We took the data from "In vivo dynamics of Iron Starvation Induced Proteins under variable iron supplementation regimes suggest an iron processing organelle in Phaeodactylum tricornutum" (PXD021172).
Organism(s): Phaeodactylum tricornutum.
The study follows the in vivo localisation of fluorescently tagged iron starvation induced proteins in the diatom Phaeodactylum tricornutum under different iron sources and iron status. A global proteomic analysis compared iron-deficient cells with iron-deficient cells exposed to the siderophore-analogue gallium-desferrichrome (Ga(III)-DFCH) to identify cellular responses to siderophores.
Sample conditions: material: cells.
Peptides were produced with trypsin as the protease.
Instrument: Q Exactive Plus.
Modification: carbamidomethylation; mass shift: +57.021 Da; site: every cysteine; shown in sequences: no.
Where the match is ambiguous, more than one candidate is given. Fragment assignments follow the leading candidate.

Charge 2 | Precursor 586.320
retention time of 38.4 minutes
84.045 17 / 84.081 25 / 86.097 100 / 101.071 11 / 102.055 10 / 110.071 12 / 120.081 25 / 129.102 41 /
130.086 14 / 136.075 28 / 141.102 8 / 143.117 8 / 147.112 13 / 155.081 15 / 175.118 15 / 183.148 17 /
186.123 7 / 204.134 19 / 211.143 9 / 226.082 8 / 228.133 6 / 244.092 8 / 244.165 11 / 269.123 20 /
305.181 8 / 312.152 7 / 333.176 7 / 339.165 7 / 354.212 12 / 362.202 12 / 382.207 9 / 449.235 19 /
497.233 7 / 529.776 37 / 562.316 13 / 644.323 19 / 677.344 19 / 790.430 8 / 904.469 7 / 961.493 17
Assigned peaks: no ion series assigned
Top candidate: unassigned